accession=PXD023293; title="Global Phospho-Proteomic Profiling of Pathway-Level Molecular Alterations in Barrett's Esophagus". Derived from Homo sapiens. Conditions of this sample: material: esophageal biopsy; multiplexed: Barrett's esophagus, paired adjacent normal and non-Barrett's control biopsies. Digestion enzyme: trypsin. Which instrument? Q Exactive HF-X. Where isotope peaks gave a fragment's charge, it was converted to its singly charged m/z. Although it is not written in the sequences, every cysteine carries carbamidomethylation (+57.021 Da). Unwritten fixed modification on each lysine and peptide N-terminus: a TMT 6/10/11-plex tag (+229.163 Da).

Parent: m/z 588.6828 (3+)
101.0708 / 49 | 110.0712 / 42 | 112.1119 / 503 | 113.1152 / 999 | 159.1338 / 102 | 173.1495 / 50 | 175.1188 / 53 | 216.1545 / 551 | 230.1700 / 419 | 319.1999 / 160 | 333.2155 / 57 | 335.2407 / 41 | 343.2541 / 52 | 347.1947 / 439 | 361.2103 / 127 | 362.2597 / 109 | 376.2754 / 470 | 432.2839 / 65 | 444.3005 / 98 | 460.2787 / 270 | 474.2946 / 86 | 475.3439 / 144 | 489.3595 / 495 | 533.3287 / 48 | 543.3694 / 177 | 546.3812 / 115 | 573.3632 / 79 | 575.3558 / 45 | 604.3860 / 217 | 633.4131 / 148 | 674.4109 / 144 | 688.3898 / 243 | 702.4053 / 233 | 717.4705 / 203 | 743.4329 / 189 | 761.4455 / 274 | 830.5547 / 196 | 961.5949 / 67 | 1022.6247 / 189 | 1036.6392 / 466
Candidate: LTVMSLQESGLK (confident)
Elemental formula: C72[13C]8H140N16[15N]2O23S; Calculated monoisotopic mass: 1763.0269 Da; Matched intensity: 31%; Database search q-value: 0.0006; Observed mass: 1763.027 Da; Order not shown by the fragments: L6-E8
Interpreted peaks: 101.0708 is immonium Q | 230.1700 is cleaved tag | 343.2541 is b1 | 376.2754 is y1 | 444.3005 is b2 | 489.3595 is y2 | 543.3694 is b3 | 546.3812 is y3 | 633.4131 is y4 | 674.4109 is b4 | 743.4329 is b5-H2O | 761.4455 is b5